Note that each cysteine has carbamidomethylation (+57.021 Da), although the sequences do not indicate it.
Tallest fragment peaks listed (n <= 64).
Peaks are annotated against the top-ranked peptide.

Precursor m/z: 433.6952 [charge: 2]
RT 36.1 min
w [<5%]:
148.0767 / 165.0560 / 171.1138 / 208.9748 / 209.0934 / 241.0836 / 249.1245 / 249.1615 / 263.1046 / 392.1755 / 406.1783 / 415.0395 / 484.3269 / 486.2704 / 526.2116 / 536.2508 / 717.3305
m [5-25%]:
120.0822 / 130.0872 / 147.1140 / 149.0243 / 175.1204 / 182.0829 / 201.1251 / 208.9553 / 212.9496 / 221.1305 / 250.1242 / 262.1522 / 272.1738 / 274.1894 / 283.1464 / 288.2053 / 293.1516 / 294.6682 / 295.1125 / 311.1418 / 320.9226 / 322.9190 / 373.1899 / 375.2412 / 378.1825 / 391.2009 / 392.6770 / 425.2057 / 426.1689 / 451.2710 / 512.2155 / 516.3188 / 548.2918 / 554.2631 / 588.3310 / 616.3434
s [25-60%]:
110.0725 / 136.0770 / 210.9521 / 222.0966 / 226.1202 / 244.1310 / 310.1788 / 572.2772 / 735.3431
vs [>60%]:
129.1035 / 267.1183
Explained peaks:
147.1140  y1+ +K
310.1788  y2+ +Y
425.2057  y3+ +N(+0.98)
572.2772  y4+ +F
735.3431  y5+ +Y
295.1125  b2+ +MY
129.1035  y1-H2O+
130.0872  y1-NH3+
293.1516  y2-NH3+
554.2631  y4-H2O+
267.1183  a2+
426.1689  YFN(+0.98) internal
120.0822  F immonium
136.0770  Y immonium
First choice: MYFN(+0.98)YK - very strong
Mods: deamidation on N4; Chemical formula: C42H55N7O11S; Precursor mass error: +9.0 ppm; Share of listed intensity explained: 47%; Backbone bonds with an ion: 5 of 5; From protein: Keratin-associated protein 21-3 (KRTAP21-3, Q3LHN1); Position in protein: 1-6; Measured neutral mass: 865.376 Da

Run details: The specimen is from Homo sapiens. Protease used: trypsin. Note that fragmentation was by HCD.